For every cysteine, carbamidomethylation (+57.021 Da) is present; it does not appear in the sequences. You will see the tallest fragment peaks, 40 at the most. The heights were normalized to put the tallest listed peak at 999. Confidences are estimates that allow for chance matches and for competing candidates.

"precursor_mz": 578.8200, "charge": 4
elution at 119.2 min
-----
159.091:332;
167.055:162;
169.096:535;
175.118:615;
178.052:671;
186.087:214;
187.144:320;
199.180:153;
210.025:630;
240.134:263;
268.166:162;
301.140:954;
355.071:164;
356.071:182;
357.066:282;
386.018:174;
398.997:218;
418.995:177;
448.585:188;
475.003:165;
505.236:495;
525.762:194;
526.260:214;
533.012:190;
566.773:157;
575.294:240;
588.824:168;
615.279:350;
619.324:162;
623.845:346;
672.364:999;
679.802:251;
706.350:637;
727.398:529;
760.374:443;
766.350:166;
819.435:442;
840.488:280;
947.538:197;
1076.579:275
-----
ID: KVIEEQLEPAVEKISIMAER
Match confidence: very strong
Explained intensity: 36%
Measured neutral mass: 2311.251 Da
Fragment annotation: y1 175.118; y5 619.324; y6 706.350; y7 819.435; y8 947.538; y9 1076.579; y11²⁺ 623.845; y12²⁺ 672.364; y12³⁺ 448.585; b6 727.398; b7 840.488; int. PAV 268.166

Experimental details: The study covers Homo sapiens and Mus musculus. Proteolysis was carried out with trypsin. Tandem mass spectra were obtained on Q Exactive.